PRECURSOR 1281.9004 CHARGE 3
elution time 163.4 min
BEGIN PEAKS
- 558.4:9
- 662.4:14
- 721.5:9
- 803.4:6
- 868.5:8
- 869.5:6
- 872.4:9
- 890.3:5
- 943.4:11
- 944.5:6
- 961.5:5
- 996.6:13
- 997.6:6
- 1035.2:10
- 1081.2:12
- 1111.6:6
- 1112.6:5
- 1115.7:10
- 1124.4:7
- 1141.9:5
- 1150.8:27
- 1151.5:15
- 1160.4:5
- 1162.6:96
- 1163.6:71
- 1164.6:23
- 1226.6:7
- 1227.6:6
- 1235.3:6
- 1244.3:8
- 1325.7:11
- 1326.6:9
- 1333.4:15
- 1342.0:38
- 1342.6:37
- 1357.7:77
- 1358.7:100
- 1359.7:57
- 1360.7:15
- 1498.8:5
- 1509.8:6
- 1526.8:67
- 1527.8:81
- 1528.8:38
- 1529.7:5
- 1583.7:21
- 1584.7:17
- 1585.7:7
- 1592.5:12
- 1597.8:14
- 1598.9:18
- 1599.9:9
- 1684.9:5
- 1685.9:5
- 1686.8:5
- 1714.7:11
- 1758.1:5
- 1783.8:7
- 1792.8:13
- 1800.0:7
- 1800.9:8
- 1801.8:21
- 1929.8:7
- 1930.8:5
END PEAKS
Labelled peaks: 1358.7 -> y13, 1162.6 -> y11, 1357.7 -> b9, 1163.6 -> y11+i, 1526.8 -> y15, 1359.7 -> y13+i, 1342.0 -> b22(2+), 1583.7 -> b11, 1584.7 -> b11+i, 662.4 -> y6, 1597.8 -> y16, 996.6 -> b6, 721.5 -> b4, 558.4 -> b3, 868.5 -> b5, 1226.6 -> b8, 1800.0 -> b13, 1111.6 -> b7, 1227.6 -> b8+i, 869.5 -> b5+i, 997.6 -> b6+i, 1509.8 -> y15-NH3, 1112.6 -> b7+i, 1685.9 -> y17+i, 1684.9 -> y17
Assignment: (tmt)-QAEYFQDDMPESEEC(cam)ASAPAPVPQSSTPFSSPQ
Probability correct: 0.90
Modifications: a TMT 6/10/11-plex tag on the N-terminus and carbamidomethylation on C15 | Cleavages seen: 15 of 32 | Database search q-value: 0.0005 | Source protein: DDB1- and CUL4-associated factor 11 (DCAF11, Q8TEB1) | Species: Homo sapiens

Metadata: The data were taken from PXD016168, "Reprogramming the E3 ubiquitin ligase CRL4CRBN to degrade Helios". The biological source of the sample is Homo sapiens. Recorded for this sample: run type: fraction series; strain: Jurkat; material: cells; health: T-cell acute lymphoblastic leukemia cell line; time: 4 hours; tmt channels: vehicle (DMSO) x3, ALV1 1 µM, ALV2 1 µM; fraction: 16. Enzyme: trypsin. Fragmentation was carried out by CID, with Orbitrap Fusion Lumos as the instrument. Fragment tolerance: 0.5 m/z.